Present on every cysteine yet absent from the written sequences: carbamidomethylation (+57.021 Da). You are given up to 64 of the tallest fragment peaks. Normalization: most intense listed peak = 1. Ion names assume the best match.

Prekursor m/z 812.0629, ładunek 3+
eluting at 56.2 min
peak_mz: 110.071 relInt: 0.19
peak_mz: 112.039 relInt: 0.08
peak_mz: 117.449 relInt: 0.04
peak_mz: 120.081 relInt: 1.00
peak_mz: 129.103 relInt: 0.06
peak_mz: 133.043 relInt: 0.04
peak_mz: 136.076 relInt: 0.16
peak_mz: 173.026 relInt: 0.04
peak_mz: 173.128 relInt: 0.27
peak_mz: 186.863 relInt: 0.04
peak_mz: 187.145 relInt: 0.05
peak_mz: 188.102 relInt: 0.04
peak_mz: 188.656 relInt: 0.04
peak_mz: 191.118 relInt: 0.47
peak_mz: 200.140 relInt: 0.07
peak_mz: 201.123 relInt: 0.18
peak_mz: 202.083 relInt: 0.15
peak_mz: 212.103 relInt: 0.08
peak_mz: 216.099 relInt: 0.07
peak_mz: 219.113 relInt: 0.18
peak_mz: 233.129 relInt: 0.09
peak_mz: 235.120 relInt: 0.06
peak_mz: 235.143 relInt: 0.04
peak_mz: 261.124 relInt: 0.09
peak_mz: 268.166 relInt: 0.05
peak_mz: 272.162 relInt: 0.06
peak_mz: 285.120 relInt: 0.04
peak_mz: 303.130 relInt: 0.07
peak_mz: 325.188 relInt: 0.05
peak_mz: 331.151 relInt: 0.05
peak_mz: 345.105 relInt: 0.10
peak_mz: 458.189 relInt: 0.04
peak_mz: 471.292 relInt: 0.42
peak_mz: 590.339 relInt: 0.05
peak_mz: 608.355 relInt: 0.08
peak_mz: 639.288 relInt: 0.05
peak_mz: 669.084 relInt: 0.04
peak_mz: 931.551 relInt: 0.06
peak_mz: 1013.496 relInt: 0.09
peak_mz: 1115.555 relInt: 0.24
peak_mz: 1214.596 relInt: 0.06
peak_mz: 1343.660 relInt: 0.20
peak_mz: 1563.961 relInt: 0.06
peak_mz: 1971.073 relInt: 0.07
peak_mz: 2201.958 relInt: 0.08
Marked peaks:
m/z 110.07: immonium H
m/z 120.08: immonium F
m/z 129.10: y1-H2O
m/z 133.04: immonium C(cam)
m/z 173.13: int SI-CO
m/z 188.10: int NT-CO
m/z 191.12: a2
m/z 201.12: int SI
m/z 202.08: int SN
m/z 212.10: int PN
m/z 216.10: int NT
m/z 219.11: b2
m/z 235.12: int HP
m/z 285.12: int SNT-H2O
m/z 303.13: int SNT
m/z 325.19: int PNI
m/z 345.11: int DDN
m/z 458.19: int LDDN
m/z 471.29: y4
m/z 608.36: y5
m/z 1115.56: y9
m/z 1343.66: y11
Assignment: AFSNTLDDNIEVCFSIHPNIK, 0.90
Modifications: only the fixed ones
Elemental formula: C107H164N28O35S
Matched intensity: 74%
Cleavages seen: 5 of 20
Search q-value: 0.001

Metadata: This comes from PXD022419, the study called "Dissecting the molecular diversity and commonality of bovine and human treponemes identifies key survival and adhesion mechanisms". Sample conditions: organism: Treponema pedis; material: cell pellet. Peptides were generated by digestion with trypsin. The measurements were made on Q Exactive.